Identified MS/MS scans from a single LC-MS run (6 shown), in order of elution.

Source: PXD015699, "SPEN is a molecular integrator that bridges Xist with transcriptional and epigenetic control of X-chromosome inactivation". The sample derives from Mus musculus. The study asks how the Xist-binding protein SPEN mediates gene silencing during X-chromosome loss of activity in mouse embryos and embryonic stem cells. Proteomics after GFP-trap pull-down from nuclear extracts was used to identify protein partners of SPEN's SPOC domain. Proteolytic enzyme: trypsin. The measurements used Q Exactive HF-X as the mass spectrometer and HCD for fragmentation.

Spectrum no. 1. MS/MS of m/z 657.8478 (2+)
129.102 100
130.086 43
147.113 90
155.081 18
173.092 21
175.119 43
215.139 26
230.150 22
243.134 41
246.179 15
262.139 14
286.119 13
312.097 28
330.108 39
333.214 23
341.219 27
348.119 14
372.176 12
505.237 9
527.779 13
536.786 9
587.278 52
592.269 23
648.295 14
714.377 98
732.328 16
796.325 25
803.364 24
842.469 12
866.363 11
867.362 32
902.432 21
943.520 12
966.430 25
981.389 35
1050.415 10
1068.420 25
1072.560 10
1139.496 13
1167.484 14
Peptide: LEETKPEIAER
Certainty: 99%
Precursor error: -1.3 ppm; Backbone bonds with an ion: 5 of 10
Fragment annotation: 175.119 = y1+ | 215.139 = a2+ | 243.134 = b2+ | 372.176 = b3+ | 527.779 = y9-H2O++ | 536.786 = y9++ | 714.377 = y6+ | 842.469 = y7+ | 943.520 = y8+ | 1072.560 = y9+

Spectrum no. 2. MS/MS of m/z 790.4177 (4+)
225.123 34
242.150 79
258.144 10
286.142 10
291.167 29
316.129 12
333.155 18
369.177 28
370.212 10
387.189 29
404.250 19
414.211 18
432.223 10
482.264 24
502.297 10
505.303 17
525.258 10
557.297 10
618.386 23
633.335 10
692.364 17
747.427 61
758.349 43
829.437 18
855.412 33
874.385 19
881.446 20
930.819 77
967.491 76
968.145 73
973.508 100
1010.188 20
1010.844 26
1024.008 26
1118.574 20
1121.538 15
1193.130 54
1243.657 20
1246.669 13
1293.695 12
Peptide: LQQGFVTPLKAVDNTYHKETEKENLQK
Certainty: 90%
Precursor error: +0.3 ppm; Backbone bonds with an ion: 10 of 26
Fragment annotation: 225.123 = b2-NH3+ | 242.150 = b2+ | 258.144 = y2-NH3+ | 286.142 = internal AVD | 333.155 = internal QGF | 369.177 = internal EKE-H2O | 370.212 = b3+ | 387.189 = internal EKE | 432.223 = internal QGFV | 502.297 = y4+ | 692.364 = y11++ | 829.437 = y21+++ | 881.446 = y14++ | 1024.008 = y17++ | 1118.574 = y9+ | 1193.130 = y20++ | 1243.657 = y21++ | 1246.669 = y10+

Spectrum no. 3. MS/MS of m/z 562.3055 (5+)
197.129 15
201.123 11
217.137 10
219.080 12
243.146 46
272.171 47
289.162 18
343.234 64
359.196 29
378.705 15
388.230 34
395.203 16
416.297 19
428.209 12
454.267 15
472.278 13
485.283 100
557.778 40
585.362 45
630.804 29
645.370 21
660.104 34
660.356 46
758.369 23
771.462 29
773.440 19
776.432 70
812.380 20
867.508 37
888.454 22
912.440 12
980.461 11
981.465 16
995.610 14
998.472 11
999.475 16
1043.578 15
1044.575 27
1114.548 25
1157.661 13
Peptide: AVEQIRNILKQGIETPEDQNDLRK
Certainty: 90%
Precursor error: -0.9 ppm; Backbone bonds with an ion: 5 of 23
Fragment annotation: 378.705 = y6-NH3++ | 416.297 = y3+ | 428.209 = b4+ | 557.778 = y9++ | 645.370 = y5+ | 888.454 = y7+ | 999.475 = y8-H2O+ | 1114.548 = y9+

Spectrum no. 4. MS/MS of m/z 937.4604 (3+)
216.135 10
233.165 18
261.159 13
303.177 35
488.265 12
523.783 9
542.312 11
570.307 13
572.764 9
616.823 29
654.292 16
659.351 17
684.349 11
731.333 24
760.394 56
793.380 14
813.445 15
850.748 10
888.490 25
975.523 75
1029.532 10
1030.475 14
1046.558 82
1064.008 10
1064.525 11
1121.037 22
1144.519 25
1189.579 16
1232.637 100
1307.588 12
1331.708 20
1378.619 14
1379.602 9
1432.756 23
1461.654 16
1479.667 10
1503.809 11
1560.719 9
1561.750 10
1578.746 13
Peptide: LFTAHNNMTNYATVWASKTNLEQR
Certainty: 99%
Precursor error: -0.4 ppm; Backbone bonds with an ion: 16 of 23
Fragment annotation: 216.135 = internal SK | 233.165 = a2+ | 261.159 = b2+ | 303.177 = y2+ | 488.265 = y8++ | 523.783 = y9++ | 542.312 = a5+ | 570.307 = b5+ | 572.764 = b10++ | 616.823 = y10++ | 654.292 = b11++ | 659.351 = y5+ | 684.349 = b6+ | 731.333 = b13-H2O++ | 760.394 = y6+ | 850.748 = y22+++ | 888.490 = y7+ | 975.523 = y8+ | 1029.532 = y9-NH3+ | 1030.475 = b9+ | 1046.558 = y9+ | 1064.008 = y18++ | 1121.037 = y19++ | 1144.519 = b10+ | 1189.579 = y20++ | 1232.637 = y10+ | 1307.588 = b11+ | 1331.708 = y11+ | 1378.619 = b12+ | 1432.756 = y12+ | 1461.654 = b13-H2O+ | 1479.667 = b13+ | 1560.719 = b14-H2O+ | 1578.746 = b14+

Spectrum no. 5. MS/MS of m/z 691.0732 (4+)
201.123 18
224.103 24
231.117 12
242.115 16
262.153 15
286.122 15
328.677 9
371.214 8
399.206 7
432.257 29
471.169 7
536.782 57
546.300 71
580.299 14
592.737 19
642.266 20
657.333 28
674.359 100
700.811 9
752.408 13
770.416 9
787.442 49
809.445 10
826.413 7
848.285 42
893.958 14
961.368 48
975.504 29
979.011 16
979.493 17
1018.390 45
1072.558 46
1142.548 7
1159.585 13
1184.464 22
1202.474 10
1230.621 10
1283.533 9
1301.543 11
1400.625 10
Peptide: SMDHFDDIGPSVVMASPGMIQNGLSR
Certainty: 99%
Precursor error: -1.2 ppm; Backbone bonds with an ion: 16 of 25
Fragment annotation: 201.123 = internal LS | 224.103 = internal GPS-H2O | 231.117 = internal VM | 242.115 = internal GPS | 262.153 = y2+ | 286.122 = internal PGM | 328.677 = y6-H2O++ | 399.206 = internal PGMI | 432.257 = y4+ | 471.169 = b4+ | 536.782 = y10++ | 546.300 = y5+ | 580.299 = y11++ | 592.737 = b11-H2O++ | 642.266 = b12-H2O++ | 657.333 = y6-NH3+ | 674.359 = y6+ | 700.811 = b13++ | 770.416 = y7-NH3+ | 787.442 = y7+ | 848.285 = b7+ | 961.368 = b8+ | 975.504 = y9+ | 1018.390 = b9+ | 1072.558 = y10+ | 1142.548 = y11-NH3+ | 1159.585 = y11+ | 1184.464 = b11-H2O+ | 1202.474 = b11+ | 1230.621 = y12+ | 1283.533 = b12-H2O+ | 1301.543 = b12+ | 1400.625 = b13+

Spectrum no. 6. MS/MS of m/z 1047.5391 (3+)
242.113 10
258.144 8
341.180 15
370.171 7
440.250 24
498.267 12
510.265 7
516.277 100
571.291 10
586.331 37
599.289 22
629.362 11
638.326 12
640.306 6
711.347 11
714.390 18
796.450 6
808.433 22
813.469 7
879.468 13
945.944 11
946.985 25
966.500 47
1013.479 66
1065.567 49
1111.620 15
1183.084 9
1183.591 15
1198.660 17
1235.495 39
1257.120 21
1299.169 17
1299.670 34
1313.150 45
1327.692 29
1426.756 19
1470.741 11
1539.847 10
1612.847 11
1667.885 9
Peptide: NVRNDWLDLRVPIWDQDTQFLPGSQK
Certainty: 90%
Precursor error: +3.7 ppm; Backbone bonds with an ion: 6 of 25
Fragment annotation: 242.113 = internal PGS | 258.144 = y2-NH3+ | 370.171 = internal PGSQ | 498.267 = y5-H2O+ | 516.277 = y5+ | 571.291 = a5+ | 599.289 = b5+ | 629.362 = y6+ | 640.306 = internal PIWDQ | 946.985 = b15++ | 1013.479 = b8+ | 1183.084 = b19++ | 1183.591 = b19++ isotope | 1313.150 = b21++